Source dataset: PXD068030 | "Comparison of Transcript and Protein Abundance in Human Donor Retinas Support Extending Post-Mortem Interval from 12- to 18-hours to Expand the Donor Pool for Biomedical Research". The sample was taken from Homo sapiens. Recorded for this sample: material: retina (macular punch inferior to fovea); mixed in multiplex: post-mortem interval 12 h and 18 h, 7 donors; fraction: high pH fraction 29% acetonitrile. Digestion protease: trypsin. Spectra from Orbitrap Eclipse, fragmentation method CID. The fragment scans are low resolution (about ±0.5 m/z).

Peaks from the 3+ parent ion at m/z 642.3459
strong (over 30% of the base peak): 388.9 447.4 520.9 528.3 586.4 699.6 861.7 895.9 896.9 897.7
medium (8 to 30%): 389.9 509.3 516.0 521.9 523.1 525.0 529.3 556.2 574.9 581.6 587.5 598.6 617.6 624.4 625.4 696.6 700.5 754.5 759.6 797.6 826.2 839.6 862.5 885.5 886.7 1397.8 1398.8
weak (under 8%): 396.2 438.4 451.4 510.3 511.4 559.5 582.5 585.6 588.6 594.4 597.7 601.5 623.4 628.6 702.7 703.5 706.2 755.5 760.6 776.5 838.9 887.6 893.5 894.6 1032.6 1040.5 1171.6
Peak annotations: 447.4 (b5(2+)), 511.4 (y6-NH3), 520.9 (b6(2+)), 528.3 (y6), 529.3 (y6+i), 586.4 (b7(2+)), 624.4 (y7-NH3), 625.4 (y7-NH3+i), 699.6 (b9(2+)), 754.5 (y8), 755.5 (y8+i), 797.6 (b11(2+)), 826.2 (b12(2+)), 861.7 (b13(2+)), 885.5 (y9), 893.5 (b5), 894.6 (b5+i), 896.9 (b14(2+)), 1032.6 (y10), 1040.5 (b6), 1171.6 (b7), 1397.8 (b9), 1398.8 (b9+i)
Putative peptide: [TMTpro]-LAM[Oxidation]QEFMILPVGAAN 85%; alternatively other 15%
Modifications: a TMTpro tag on the N-terminus and oxidation on M3; Monoisotopic mass: 1924.0123 Da; Bonds covered: 8 of 14; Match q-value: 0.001; Source protein: Alpha-enolase (ENO1, P06733)